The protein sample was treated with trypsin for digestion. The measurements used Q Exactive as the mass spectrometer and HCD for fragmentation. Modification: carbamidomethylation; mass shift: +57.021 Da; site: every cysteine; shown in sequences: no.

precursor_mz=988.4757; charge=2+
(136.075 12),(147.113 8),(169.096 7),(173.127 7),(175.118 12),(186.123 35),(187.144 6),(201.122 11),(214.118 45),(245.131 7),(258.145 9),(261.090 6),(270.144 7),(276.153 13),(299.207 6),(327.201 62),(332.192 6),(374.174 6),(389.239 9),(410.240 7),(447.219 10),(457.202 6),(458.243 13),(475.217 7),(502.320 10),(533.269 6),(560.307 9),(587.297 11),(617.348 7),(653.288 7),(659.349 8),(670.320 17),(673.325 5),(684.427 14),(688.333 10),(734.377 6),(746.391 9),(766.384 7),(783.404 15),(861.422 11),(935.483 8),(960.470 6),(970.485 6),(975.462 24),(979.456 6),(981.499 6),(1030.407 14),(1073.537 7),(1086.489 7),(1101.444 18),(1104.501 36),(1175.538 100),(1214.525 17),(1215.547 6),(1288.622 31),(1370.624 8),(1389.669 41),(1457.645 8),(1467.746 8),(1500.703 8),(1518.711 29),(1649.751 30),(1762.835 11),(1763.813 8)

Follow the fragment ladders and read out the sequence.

Given a precursor m/z of 988.4757 and a charge of 2+, the neutral mass equals 1974.937 Da.

y-ion ladder, read starting at the C-terminus, from H2O plus a proton (19.018):
y1 147.113: +128.095 = K
y2 276.153: +129.040 = E
y3 389.239: +113.086 = L/I
y4 502.320: +113.081 = L/I
y5 617.348: +115.028 = D
y6 746.391: +129.043 = E
y7 861.422: +115.031 = D
y8 975.462: +114.040 = N
y9 1104.501: +129.039 = E
y10 1175.538: +71.037 = A
y11 1288.622: +113.084 = L/I
y12 1389.669: +101.047 = T
y13 1518.711: +129.042 = E
y14 1649.751: +131.040 = M
y15 1762.835: +113.084 = L/I
The last y ion falls 213.11 short of MH+, which corresponds to a gap consistent with G + R, or N + V

b series, N-terminal residue first, counted from a proton (1.007):
b2 214.118: +213.111 = a gap consistent with G + R, or N + V
b3 327.201: +113.083 = L/I
b4 458.243: +131.042 = M
b6 688.333: +230.090 = a gap consistent with E + T, or M + V

So far the sequence reads [gap 213.111]LMETLAENDEDLLEK, with masses in place of the unread parts. Read L as L or I.

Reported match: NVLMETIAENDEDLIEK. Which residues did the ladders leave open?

The gap of 213.111 is NV, calculated 213.111.
Whole peptide: calculated 1974.946 Da, measured 1974.937.

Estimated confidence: 99%
Peaks accounted for: 147.113 = y1 +K | 276.153 = y2 +E | 389.239 = y3 +I | 502.320 = y4 +L | 617.348 = y5 +D | 746.391 = y6 +E | 861.422 = y7 +D | 975.462 = y8 +N | 1104.501 = y9 +E | 1175.538 = y10 +A | 1288.622 = y11 +I | 1389.669 = y12 +T | 1518.711 = y13 +E | 1649.751 = y14 +M | 1762.835 = y15 +L | 214.118 = b2 +NV | 327.201 = b3 +L | 458.243 = b4 +M | 688.333 = b6 +ET | 258.145 = y2-H2O | 1086.489 = y9-H2O | 1500.703 = y13-H2O | 670.320 = b6-H2O | 783.404 = b7-H2O | 186.123 = a2 | 299.207 = a3 | 245.131 = int. LM | 261.090 = int. ME | 374.174 = int. LME | 475.217 = int. LMET